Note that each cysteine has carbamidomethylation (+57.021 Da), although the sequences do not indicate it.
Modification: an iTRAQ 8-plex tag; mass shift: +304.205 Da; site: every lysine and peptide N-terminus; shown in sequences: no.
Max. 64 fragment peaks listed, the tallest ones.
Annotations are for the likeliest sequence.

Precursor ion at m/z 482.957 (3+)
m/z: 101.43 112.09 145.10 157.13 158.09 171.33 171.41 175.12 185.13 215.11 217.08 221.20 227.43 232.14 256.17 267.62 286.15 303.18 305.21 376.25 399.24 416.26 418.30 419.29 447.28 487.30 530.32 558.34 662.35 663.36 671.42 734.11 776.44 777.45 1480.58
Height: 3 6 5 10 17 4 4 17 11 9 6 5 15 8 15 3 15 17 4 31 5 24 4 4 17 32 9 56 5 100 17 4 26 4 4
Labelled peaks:
R-NH3 immonium	112.09
int. LA-CO	157.13
y1-NH3	158.09
y1	175.12
int. LA	185.13
y2-NH3	215.11
int. TD	217.08
y2	232.14
int. LAA	256.17
y3-NH3	286.15
y3	303.18
b1	376.25
y4-NH3	399.24
y4	416.26
a2	419.29
b2	447.28
y5	487.30
b3-H2O	530.32
y6	558.34
b4	663.36
y7	671.42
b5	776.44
Peptide: AATDLLAALAGR
ID confidence: 99%
Molecular formula: C56[13C]7H111N18[15N]O19; Bond coverage: 10 of 11; Measured neutral mass: 1445.849 Da; Order not fixed by the main ion series: T3-D4

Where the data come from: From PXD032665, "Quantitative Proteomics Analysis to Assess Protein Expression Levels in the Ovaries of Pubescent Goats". Material from Capra hircus was analysed. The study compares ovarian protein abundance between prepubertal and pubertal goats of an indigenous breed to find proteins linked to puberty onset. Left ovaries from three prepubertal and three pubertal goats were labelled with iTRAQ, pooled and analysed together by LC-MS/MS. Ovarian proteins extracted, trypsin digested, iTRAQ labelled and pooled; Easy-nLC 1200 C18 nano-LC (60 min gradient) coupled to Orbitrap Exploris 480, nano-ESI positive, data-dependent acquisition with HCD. Recorded for this sample: strain: Anhui white goat; material: ovary; itraq mix: prepubertal and pubertal ovaries. Digested with trypsin.